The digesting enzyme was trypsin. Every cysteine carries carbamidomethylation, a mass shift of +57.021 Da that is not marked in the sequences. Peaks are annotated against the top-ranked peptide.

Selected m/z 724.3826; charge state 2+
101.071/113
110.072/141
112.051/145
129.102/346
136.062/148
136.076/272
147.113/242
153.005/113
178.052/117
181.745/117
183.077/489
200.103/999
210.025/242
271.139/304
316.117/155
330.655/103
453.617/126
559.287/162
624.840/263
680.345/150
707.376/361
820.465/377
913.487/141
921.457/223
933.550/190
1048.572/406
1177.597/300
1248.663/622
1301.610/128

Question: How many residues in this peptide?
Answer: Residue count: 12.

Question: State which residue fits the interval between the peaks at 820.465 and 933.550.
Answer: The gap equals 113.085 and corresponds to leucine or isoleucine (L/I), which has a residue mass of 113.084.

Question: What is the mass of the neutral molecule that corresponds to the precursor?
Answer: First m/z − 1.00728, then × 2: 1446.751 Da.

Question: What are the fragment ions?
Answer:
immonium Q 101.071
y1-H2O 129.102
y1 147.113
b2-NH3 183.077
b2 200.103
b3 271.139
y10++ 624.840
y11-NH3++ 680.345
y5 707.376
y6 820.465
y7 933.550
y8 1048.572
y10 1248.663

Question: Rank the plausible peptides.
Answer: AQAEDLIQRFEK
Reliability: 0.99

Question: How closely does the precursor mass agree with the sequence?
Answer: That is an error of +2.7 ppm, since the calculated m/z is 724.3806.